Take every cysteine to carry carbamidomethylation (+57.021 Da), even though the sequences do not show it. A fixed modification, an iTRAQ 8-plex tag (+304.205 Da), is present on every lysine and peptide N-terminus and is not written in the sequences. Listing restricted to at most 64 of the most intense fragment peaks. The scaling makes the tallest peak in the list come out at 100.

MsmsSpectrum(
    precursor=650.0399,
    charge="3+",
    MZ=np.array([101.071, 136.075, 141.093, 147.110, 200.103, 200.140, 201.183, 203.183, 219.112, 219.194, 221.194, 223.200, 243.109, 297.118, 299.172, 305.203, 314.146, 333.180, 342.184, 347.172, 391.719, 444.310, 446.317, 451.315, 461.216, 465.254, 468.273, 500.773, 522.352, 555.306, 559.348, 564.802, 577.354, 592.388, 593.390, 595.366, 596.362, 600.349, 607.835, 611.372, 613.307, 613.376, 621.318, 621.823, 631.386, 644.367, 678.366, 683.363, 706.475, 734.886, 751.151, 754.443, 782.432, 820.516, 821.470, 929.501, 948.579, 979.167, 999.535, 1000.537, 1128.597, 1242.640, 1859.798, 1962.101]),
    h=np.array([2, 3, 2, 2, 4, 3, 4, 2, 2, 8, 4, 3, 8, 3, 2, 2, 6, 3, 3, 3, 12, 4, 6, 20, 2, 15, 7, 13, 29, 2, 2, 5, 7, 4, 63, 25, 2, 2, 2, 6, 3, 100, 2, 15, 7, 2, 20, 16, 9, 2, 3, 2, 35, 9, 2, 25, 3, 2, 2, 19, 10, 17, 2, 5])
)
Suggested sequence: YSQVFAQNIAAK - 0.99
Modified residues: only the fixed ones
Matched intensity: 50%
Backbone bonds with an ion: 11 of 11
Matched peaks: 451.32: y1 | 522.35: y2 | 593.39: y3 | 706.48: y4 | 820.52: y5 | 948.58: y6 | 468.27: b1 | 555.31: b2 | 683.36: b3 | 782.43: b4 | 929.50: b5 | 1000.54: b6 | 1128.60: b7 | 1242.64: b8 | 754.44: a4 | 644.37: precursor-NH3+++ | 200.10: AQ internal | 219.11: FA internal | 243.11: QN internal | 299.17: NIA internal | 314.15: AQN internal | 347.17: FAQ internal | 461.22: FAQN internal | 101.07: imm. Q | 136.08: imm. Y

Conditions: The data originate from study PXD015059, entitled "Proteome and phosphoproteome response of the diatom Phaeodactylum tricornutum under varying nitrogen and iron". Sampled organism(s): Phaeodactylum tricornutum. Sample details: material: cells; fraction: fraction 2. The mass spectrometer used for acquisition was LTQ Orbitrap Velos.